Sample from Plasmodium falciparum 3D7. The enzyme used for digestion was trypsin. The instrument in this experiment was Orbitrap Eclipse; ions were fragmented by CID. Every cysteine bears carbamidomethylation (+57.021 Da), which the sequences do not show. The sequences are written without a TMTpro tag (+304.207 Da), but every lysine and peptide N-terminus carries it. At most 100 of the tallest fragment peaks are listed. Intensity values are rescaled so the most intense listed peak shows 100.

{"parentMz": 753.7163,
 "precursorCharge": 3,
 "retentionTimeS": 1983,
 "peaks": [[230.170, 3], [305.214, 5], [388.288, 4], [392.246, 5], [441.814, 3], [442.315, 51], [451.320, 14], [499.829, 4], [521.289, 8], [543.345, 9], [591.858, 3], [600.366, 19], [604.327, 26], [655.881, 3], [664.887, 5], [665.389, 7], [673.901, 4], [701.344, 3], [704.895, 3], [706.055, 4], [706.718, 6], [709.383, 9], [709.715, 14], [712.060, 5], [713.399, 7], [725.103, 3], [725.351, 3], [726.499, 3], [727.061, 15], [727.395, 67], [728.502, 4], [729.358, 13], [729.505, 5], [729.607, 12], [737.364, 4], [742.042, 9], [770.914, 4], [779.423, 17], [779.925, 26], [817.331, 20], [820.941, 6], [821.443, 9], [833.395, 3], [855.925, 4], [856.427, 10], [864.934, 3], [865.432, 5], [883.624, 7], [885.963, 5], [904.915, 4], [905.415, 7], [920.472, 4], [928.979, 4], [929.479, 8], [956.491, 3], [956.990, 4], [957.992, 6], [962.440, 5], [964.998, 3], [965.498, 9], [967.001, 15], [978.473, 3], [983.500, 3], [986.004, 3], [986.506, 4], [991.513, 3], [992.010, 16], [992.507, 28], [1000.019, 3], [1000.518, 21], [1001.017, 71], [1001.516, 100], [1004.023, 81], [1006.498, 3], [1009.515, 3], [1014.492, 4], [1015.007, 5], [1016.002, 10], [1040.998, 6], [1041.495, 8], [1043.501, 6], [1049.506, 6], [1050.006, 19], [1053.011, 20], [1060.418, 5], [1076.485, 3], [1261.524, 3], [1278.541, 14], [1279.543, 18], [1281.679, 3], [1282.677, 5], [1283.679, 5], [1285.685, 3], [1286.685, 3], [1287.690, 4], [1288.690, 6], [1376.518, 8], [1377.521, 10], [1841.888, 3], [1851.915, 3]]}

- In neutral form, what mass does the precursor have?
  2258.127 Da, found by subtracting 1.00728 from the m/z and multiplying the difference by 3.

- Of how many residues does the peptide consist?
  11 amino acid residues.

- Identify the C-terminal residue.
  Lysine (K)

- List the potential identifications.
  SET(+79.97)DNENSDKK
Confidence: 99%

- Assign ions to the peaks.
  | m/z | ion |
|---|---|
| 442.32 | y2^2 |
| 604.33 | b3-H3PO4 |
| 779.93 | y8^2 13C |
| 817.33 | b4 |
| 600.37 | y5^2 |
| 1279.54 | b9-H3PO4 13C |
| 779.42 | y8^2 |
| 1278.54 | b9-H3PO4 |
| 451.32 | y1 |
| 1377.52 | b9 13C |
| 543.35 | y4^2 |
| 821.44 | y9-H3PO4^2 13C |
| 521.29 | b2 |
| 1376.52 | b9 |
| 905.42 | b10^2 13C |
| 713.40 | y7-NH3^2 |
| 665.39 | y6^2 13C |
| 883.62 | y2 |
| 820.94 | y9-H3PO4^2 |
| 962.44 | b6-H3PO4 |
| 305.21 | whole tag |
| 392.25 | b1 |
| 664.89 | y6^2 |
| 1060.42 | b6 |
| 770.91 | y8-NH3^2 |
| 904.92 | b10^2 |
| 855.93 | b10-H3PO4^2 |
| 499.83 | y3^2 |
| 1076.49 | b7-H3PO4 |
| 655.88 | y6-H2O^2 |
| 591.86 | y5-NH3^2 |
| 833.40 | b5-H3PO4 |

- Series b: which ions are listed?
  b1, b2, b4, b6, b9 and b10.

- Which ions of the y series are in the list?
  y1, y2, y3, y4, y5, y6 and y8.

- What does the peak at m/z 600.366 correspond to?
  The m/z 600.366 peak is y5^2, meaning the last 5 residues (NSDKK), charge 2+.

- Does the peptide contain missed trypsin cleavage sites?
  Missed cleavage count: 1; located after K10.